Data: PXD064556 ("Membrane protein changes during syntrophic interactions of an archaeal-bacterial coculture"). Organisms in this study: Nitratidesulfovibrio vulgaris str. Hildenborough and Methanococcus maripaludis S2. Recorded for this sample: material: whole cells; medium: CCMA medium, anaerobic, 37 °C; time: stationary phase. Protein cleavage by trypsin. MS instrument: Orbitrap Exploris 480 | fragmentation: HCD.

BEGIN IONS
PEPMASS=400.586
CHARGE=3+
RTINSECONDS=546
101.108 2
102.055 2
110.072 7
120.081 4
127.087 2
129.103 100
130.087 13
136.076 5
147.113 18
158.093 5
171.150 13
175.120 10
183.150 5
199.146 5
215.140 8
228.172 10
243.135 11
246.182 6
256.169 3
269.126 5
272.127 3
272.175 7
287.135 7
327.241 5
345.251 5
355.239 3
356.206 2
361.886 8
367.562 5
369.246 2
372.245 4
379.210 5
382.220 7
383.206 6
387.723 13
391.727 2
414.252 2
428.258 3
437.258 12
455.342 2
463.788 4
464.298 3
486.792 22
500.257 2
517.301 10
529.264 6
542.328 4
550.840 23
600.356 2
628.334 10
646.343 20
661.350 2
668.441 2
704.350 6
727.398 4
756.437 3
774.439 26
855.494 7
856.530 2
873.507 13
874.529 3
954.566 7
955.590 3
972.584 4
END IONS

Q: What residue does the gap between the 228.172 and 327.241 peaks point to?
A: Gap of 99.069 observed, consistent with residue mass 99.068 for valine (V).

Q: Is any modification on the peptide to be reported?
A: Negative.

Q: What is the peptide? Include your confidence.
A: VKVVKEGDVVK, probability 99%

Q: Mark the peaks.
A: imm K = 101.108, imm E = 102.055, y1-H2O = 129.103, y1-NH3 = 130.087, y1 = 147.113, VV-CO internal = 171.150, VV internal = 199.146, b2 = 228.172, y2 = 246.182, GDV internal = 272.127, b3 = 327.241, y3 = 345.251, y10³⁺ = 367.562, y7-NH3²⁺ = 379.210, y7²⁺ = 387.723, y8²⁺ = 437.258, y9²⁺ = 486.792, y5 = 517.301, y10-NH3²⁺ = 542.328, y10²⁺ = 550.840, y6-H2O = 628.334, y6 = 646.343, y7 = 774.439, b8 = 855.494, y8 = 873.507, b9 = 954.566, y9 = 972.584